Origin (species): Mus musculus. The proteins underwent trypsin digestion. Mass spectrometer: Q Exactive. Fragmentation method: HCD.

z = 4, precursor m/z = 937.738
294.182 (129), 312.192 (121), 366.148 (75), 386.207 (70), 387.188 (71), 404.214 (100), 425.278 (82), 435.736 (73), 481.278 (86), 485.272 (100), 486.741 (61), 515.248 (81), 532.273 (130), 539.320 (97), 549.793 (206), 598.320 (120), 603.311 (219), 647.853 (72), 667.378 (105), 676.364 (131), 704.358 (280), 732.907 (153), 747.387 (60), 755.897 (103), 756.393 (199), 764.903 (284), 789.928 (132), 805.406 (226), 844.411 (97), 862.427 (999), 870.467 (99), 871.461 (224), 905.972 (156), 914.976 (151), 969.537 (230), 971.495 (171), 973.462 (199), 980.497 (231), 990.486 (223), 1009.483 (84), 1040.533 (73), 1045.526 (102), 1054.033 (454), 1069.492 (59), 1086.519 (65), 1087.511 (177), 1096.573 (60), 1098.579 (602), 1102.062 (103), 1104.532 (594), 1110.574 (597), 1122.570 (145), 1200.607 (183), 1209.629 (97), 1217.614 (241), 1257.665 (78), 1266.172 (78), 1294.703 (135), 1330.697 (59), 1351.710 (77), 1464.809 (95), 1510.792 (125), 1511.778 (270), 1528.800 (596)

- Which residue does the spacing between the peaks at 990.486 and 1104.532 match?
  The difference is 114.046, which corresponds to asparagine (N), residue mass 114.043.

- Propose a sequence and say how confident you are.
  KLHMVNFVEPVGLNYSMFIPTLLNQGTTAQQEK 0.99

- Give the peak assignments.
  {"862.427": "y8", "1098.579": "b9", "1110.574": "b19 2+", "1528.800": "y14", "1104.532": "y10", "1054.033": "b18 2+", "764.903": "y14 2+", "704.358": "y6", "1511.778": "y14-NH3", "1217.614": "y11", "980.497": "b17 2+", "969.537": "b8", "805.406": "y7", "871.461": "b15 2+", "990.486": "y9", "603.311": "y5", "549.793": "b9 2+", "756.393": "y14-NH3 2+", "973.462": "y9-NH3", "1087.511": "y10-NH3", "971.495": "b17-H2O 2+", "905.972": "b16-H2O 2+", "732.907": "b13 2+", "914.976": "b16 2+", "1294.703": "b11", "789.928": "b14 2+", "676.364": "b12 2+", "532.273": "y4", "294.182": "internal IPT-H2O", "1510.792": "y14-H2O", "312.192": "internal IPT", "598.320": "b10 2+", "667.378": "internal PTLLNQ", "755.897": "y14-H2O 2+", "1102.062": "b19-NH3 2+", "1045.526": "b18-NH3 2+", "404.214": "y3", "485.272": "b8 2+", "870.467": "b7", "1209.629": "b21 2+", "539.320": "internal PTLLN", "844.411": "y8-H2O", "1464.809": "b13", "481.278": "internal PVGLN", "425.278": "internal IPTL", "515.248": "y4-NH3", "1266.172": "b22 2+", "1351.710": "b12", "366.148": "internal SMF", "435.736": "b7 2+", "647.853": "b11 2+", "387.188": "y3-NH3", "386.207": "y3-H2O", "1086.519": "y10-H2O", "486.741": "y9-H2O 2+", "1330.697": "y12"}